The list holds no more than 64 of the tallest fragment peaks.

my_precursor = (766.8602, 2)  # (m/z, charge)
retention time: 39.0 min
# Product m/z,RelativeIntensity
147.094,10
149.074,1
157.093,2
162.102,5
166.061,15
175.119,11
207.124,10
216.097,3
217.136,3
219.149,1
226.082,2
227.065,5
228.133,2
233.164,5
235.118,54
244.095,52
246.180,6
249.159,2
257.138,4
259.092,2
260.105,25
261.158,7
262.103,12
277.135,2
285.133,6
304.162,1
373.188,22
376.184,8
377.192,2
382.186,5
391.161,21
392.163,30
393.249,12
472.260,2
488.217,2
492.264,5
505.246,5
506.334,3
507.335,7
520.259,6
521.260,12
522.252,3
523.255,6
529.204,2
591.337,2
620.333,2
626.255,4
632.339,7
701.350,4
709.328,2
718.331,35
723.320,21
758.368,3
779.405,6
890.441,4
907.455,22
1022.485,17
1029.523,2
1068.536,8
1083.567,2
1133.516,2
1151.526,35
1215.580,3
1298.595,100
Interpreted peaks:
175.119,y1
207.124,a2
216.097,internal-SQ
235.118,b2
257.138,internal-HF-CO
285.133,internal-HF
304.162,y2
382.186,b3
391.161,internal-DQF
529.204,internal-HFED
626.255,b5
632.339,y5
709.328,y11-H2O^2
718.331,y11^2
779.405,y6
890.441,y7-NH3
907.455,y7
1022.485,y8
1133.516,y9-H2O
1151.526,y9
1298.595,y10
ID: PHFEDQFSQLER (confidence 99%)
Share of listed intensity explained: 52%
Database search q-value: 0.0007
Precursor neutral mass: 1531.706 Da
Order taken from the database: S8-L10

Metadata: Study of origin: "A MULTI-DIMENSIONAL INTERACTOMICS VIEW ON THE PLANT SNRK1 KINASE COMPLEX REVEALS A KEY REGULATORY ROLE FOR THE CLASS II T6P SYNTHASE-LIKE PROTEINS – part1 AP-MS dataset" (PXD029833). This one is from Arabidopsis thaliana. Protease for the digest: trypsin.